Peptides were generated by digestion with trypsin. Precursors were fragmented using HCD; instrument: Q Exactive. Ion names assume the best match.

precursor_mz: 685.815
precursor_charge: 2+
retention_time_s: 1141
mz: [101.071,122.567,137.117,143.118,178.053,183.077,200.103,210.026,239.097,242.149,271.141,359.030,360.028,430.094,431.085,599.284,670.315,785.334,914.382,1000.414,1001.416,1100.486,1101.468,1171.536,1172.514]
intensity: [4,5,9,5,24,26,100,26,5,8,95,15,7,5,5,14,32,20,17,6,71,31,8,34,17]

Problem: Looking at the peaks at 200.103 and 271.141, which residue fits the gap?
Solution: Peak-to-peak difference 71.038; matches alanine (A), residue mass 71.037.

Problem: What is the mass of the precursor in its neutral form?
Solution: With 1.00728 as the proton mass, (m/z − 1.00728) × 2 = 1369.615 Da.

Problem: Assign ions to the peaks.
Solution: {"y2 +GR(+10.01)": 242.149, "y6": 599.284, "y7 +A": 670.315, "y8 +D": 785.334, "y9 +E": 914.382, "y10 +S": 1001.416, "y11 +V": 1100.486, "b2 +AQ": 200.103, "b3 +A": 271.141, "b2-NH3": 183.077, "Q immonium": 101.071}

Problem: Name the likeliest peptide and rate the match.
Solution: {"AQAVSEDAGGNEGR(+10.01)": "high"}

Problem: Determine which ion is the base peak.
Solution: Identity of m/z 200.103: b2 - the first 2 residues (AQ), charge 1+.

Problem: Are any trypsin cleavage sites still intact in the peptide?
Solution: No missed cleavages.

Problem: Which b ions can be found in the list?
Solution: b2 and b3.